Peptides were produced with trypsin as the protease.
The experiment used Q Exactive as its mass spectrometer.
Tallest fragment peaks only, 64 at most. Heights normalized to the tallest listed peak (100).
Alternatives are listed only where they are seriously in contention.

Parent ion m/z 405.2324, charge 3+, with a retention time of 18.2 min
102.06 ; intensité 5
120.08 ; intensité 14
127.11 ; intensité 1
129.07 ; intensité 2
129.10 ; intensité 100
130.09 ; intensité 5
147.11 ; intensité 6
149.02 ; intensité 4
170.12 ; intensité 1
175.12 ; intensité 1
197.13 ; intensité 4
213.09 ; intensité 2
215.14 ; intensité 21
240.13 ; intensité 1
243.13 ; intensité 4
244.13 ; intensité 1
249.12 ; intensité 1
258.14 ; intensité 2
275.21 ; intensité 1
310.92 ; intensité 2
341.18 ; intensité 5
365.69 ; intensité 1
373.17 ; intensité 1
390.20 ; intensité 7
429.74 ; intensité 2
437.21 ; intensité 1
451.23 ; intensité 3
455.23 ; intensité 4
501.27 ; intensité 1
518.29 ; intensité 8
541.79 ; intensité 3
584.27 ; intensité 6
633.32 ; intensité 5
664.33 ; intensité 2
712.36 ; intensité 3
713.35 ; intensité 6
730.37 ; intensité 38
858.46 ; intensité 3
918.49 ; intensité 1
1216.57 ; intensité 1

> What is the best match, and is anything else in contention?
IEIKPDKNEK (0.99)

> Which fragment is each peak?
- E immonium, 102.06
- y1-18, 129.10
- y1-17, 130.09
- y1, 147.11
- internal PD, 213.09
- a2, 215.14
- b2, 243.13
- internal DK, 244.13
- y2-18, 258.14
- internal KPD, 341.18
- y6^2+, 365.69
- y3-17, 373.17
- y3, 390.20
- y7^2+, 429.74
- internal PDKN, 455.23
- y4-17, 501.27
- y4, 518.29
- y9-18^2+, 541.79
- internal PDKNE, 584.27
- y5, 633.32
- y6-18, 712.36
- y6-17, 713.35
- y6, 730.37
- y7, 858.46

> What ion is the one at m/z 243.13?
The peak at m/z 243.13 is the ion b2, which here means the first 2 residues (IE), charge 1+.